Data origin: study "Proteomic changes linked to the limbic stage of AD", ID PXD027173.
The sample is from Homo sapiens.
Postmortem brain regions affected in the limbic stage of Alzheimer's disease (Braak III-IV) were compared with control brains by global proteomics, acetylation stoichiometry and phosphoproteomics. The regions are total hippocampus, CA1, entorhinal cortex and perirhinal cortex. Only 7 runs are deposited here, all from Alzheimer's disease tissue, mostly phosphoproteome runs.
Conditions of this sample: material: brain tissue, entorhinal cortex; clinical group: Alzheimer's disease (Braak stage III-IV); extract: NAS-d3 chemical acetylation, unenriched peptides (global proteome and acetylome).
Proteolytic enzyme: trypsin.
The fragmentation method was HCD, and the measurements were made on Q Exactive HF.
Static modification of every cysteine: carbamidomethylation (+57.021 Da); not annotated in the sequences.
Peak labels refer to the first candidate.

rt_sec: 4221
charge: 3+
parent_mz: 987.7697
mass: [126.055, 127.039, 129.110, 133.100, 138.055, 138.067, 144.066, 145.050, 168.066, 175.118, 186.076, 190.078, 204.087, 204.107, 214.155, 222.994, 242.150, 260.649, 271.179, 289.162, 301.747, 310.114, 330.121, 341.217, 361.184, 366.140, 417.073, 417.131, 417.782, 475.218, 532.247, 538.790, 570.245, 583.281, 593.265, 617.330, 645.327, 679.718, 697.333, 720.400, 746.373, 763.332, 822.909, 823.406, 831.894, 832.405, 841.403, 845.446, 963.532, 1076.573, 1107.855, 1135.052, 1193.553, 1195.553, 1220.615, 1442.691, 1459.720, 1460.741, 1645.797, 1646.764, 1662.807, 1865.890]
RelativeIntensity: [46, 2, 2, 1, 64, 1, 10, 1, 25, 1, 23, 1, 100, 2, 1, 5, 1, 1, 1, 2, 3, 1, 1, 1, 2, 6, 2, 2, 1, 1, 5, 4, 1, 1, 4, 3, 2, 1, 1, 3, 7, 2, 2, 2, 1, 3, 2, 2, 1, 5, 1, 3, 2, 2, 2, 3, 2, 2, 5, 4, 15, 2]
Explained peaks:
- 175.118: y(1) +R
- 289.162: y(2) +N
- 475.218: y(4) +GE
- 532.247: y(5) +G
- 645.327: y(6) +L
- 746.373: y(7) +T
- 845.446: y(8) +V
- 242.150: b(2) +QL
- 341.217: b(3) +V
- 697.333: b(6)-17
- 214.155: a(2)
- 138.055: oxonium HexNAc fragment
- 144.066: oxonium HexNAc fragment
- 168.066: oxonium HexNAc-2H2O
- 186.076: oxonium HexNAc-H2O
- 204.087: oxonium HexNAc
- 366.140: oxonium HexHexNAc
- 831.894: Y1^2+
- 1459.720: Y0
- 1662.807: Y1
- 1865.890: Y2
Assignment: QLVCN[Glycan:HexNAc5Hex3]VTLGGENR (90%)
Mods: an N-glycan of composition HexNAc5Hex3 on N5
Monoisotopic mass: 2960.2802 Da
Precursor error: +2.4 ppm
From protein: Intercellular adhesion molecule 5 (ICAM5, Q9UMF0)
Organism: Homo sapiens
Order not fixed by the main ion series: Q1-L2, C4-N5, G10-E11